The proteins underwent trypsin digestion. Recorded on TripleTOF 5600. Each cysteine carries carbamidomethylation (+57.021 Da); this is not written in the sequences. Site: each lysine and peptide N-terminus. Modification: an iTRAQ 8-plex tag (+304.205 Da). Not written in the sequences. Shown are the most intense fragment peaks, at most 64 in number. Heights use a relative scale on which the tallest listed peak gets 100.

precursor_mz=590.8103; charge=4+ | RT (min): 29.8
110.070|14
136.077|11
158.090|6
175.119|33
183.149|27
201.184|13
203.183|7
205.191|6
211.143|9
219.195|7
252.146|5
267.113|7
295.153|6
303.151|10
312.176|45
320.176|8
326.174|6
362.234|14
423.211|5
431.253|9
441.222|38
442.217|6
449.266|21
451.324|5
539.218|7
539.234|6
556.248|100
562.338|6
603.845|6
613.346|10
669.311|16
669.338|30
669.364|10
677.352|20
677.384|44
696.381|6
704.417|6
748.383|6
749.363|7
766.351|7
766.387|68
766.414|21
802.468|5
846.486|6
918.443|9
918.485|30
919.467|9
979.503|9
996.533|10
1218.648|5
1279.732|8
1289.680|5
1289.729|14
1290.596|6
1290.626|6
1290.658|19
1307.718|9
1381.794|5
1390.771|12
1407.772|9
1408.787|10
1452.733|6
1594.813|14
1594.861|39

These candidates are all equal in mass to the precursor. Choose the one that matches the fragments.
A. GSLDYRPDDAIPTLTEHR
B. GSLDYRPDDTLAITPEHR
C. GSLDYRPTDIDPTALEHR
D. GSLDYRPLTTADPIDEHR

D, i.e. GSLDYRPLTTADPIDEHR.

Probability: 99%
What each peak is:
mz,ion
556.248,y4
766.387,y6
312.176,y2
677.384,b4
1594.861,b12
441.222,y3
175.119,y1
669.338,y5
183.149,int. PL-28
449.266,b2
110.070,imm(H)
362.234,b1
1289.729,b9-18
1390.771,b10-18
136.077,imm(Y)
996.533,b6
1408.787,b10
431.253,b2-18
1307.718,b9
211.143,int. PL
979.503,b6-17
1279.732,a9
539.218,y4-17
749.363,y6-17
158.090,y1-17
696.381,b10-17^2+
603.845,b8^2+
295.153,y2-17
748.383,y6-18
326.174,int. DPI
423.211,y11^3+